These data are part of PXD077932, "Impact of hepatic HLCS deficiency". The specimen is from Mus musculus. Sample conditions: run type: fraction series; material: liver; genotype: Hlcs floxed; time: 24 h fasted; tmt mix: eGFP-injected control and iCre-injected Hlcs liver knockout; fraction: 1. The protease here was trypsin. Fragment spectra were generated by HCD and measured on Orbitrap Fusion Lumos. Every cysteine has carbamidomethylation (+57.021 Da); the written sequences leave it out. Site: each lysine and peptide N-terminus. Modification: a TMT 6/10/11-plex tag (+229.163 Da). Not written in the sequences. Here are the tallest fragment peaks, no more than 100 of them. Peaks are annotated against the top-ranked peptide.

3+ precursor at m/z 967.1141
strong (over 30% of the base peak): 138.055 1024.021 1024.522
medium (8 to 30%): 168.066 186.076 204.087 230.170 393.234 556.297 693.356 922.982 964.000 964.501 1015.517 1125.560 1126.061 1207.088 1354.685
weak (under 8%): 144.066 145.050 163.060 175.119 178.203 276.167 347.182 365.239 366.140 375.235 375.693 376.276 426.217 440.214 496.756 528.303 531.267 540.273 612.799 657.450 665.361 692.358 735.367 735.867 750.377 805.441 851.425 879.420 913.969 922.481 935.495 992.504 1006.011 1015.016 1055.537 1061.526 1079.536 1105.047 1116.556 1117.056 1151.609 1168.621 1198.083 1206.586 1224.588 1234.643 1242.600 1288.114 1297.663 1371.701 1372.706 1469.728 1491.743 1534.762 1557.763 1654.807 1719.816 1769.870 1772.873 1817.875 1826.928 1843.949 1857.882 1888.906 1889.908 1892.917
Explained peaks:
175.12	y1
276.17	y2
375.24	y3
1151.61	y10
393.23	b1
556.30	b2
693.36	b3
347.18	b3++
750.38	b4
375.69	b4++
879.42	b5
440.21	b5++
992.50	b6
496.76	b6++
1079.54	b7
540.27	b7++
1242.60	b8
1469.73	b10
735.37	b10++
1061.53	b7-H2O
531.27	b7-H2O++
1224.59	b8-H2O
612.80	b8-H2O++
365.24	a1
528.30	a2
665.36	a3
851.43	a5
138.06	HexNAc fragment
144.07	HexNAc fragment
168.07	HexNAc-2H2O
186.08	HexNAc-H2O
204.09	HexNAc
366.14	HexHexNAc
922.48	Y0++
1024.02	Y1++
1125.56	Y2++
1206.59	Y3++
1843.95	Y0
230.17	tag ion
735.87	b10++ M+1
922.98	Y0++ M+1
1024.52	Y1++ M+1
1126.06	Y2++ M+1
1207.09	Y3++ M+1
Putative peptide: YYHGELSYLN[Glycan:HexNAc2Hex4]VTR via the M+1 peak [90%]
PTMs: an N-glycan of composition HexNAc2Hex4 on N10
Theoretical neutral mass: 2897.3168 Da
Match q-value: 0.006
Neutral mass: 2898.320 Da (M+1 peak)